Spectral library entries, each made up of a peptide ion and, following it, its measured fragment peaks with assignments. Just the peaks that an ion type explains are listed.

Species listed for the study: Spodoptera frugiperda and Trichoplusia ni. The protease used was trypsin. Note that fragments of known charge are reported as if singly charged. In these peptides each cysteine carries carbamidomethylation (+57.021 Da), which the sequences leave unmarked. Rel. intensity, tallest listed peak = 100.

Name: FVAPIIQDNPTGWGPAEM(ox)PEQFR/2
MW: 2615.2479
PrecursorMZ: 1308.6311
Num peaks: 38
120.081 23 Imm-F
169.097 16 internal AP
175.119 30 y_1+
183.149 62 internal PI-CO
211.144 69 internal PI
219.149 24 a_2+
242.150 13 internal IQ
247.144 31 b_2+
282.181 26 internal API
318.181 16 b_3+
322.187 16 y_2+
324.228 31 internal PII
357.177 10 internal IQD
395.266 13 internal APII
415.238 10 b_4+
450.245 23 y_3+
452.286 25 internal PIIQ
500.324 10 a_5+
528.320 13 b_5+
567.313 30 internal PIIQD
676.341 80 y_5+
681.359 20 internal PIIQDN
759.378 34 y_6-CH4SO+
823.376 26 y_6+
1056.511 41 y_9-CH4SO+
1113.532 100 y_10-CH4SO+
1120.510 28 y_9+
1177.530 67 y_10+
1299.607 24 y_11-CH4SO+
1356.631 35 y_12-CH4SO+
1363.613 14 y_11+
1420.630 18 y_12+
1554.735 81 y_14-CH4SO+
1618.723 20 y_14+
1668.783 17 y_15-CH4SO+
1732.768 10 y_15+
1783.799 21 y_16-CH4SO+
1911.854 18 y_17-CH4SO+
Assignment confidence: 99%

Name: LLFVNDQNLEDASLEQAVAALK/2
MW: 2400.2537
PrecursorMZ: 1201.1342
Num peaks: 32
120.081 55 Imm-F
129.102 12 y_1-H2O+
130.086 9 y_1-NH3+
147.113 23 y_1+
199.180 41 a_2+
214.118 7 internal VN
219.149 31 internal FV-CO
227.175 100 b_2+
230.077 7 internal ND
242.150 7 internal AVA
247.144 19 internal FV
260.196 22 y_2+
261.159 11 internal LF
329.145 10 internal VND
331.233 25 y_3+
358.133 16 internal NDQ
360.228 8 internal LFV
361.186 12 internal FVN
374.243 63 b_3+
402.271 63 y_4+
476.213 14 internal FVND
501.339 24 y_5+
572.376 22 y_6+
700.438 15 y_7+
829.478 19 y_8+
942.569 7 y_9+
1029.594 26 y_10+
1100.634 21 y_11+
1215.659 22 y_12+
1344.697 36 y_13+
1457.788 16 y_14+
1571.823 15 y_15+
Assignment confidence: 99%

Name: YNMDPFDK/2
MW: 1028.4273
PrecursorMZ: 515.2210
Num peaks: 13
120.081 15 Imm-F
129.102 17 y_1-H2O+
130.086 11 y_1-NH3+
136.076 100 Imm-Y
147.113 20 y_1+
261.088 8 b_2-NH3+
262.139 29 y_2+
278.114 12 b_2+
360.155 15 internal DPF
409.208 7 y_3+
506.261 40 y_4+
752.327 4 y_6+
866.369 4 y_7+
Assignment confidence: 99%

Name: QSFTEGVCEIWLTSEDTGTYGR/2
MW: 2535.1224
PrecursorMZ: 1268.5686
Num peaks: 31
120.081 34 Imm-F
136.076 8 Imm-Y
175.119 16 y_1+
198.087 14 b_2-H2O+
213.087 11 internal TE-H2O
216.098 15 b_2+
231.096 7 internal TE
232.141 14 y_2+
288.120 14 internal TEG
290.080 14 internal CE
345.155 14 b_3-H2O+
363.166 19 b_3+
395.203 11 y_3+
403.166 15 internal CEI
447.187 16 b_4-NH3+
553.272 12 y_5+
632.270 8 b_6-H2O+
633.250 24 b_6-NH3+
654.322 70 y_6+
731.334 7 b_7-H2O+
732.321 16 b_7-NH3+
769.349 23 y_7+
898.390 11 y_8+
985.422 43 y_9+
1086.471 69 y_10+
1199.551 56 y_11+
1367.625 13 y_12-H2O+
1385.632 100 y_12+
1498.713 27 y_13+
1627.760 16 y_14+
1787.787 56 y_15+
Assignment confidence: 99%